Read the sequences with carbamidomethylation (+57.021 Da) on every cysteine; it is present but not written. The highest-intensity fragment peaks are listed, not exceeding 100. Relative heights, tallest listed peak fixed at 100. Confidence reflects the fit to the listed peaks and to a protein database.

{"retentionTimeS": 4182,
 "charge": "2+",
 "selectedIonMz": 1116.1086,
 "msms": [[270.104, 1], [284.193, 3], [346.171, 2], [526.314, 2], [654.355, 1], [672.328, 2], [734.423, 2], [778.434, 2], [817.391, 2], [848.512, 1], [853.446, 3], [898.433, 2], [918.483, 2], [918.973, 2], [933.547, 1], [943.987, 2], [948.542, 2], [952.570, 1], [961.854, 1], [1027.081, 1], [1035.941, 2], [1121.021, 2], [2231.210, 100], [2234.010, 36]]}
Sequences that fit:
- AVLLEHAITPIQQYSYTVGK | 0.90
Mass error: +1.3 ppm; Matched intensity: 9%; Cleavages seen: 6 of 19; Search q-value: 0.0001; Measured neutral mass: 2230.203 Da
Peak annotations: 284.193 = b3+ | 526.314 = b5+ | 654.355 = y6+ | 734.423 = b7+ | 817.391 = y7+ | 853.446 = y15++ | 948.542 = b9+

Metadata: Organism(s): Flavobacterium johnsoniae. Recorded for this sample: medium: CYE medium. Protease: trypsin. The measurements were made on timsTOF Pro.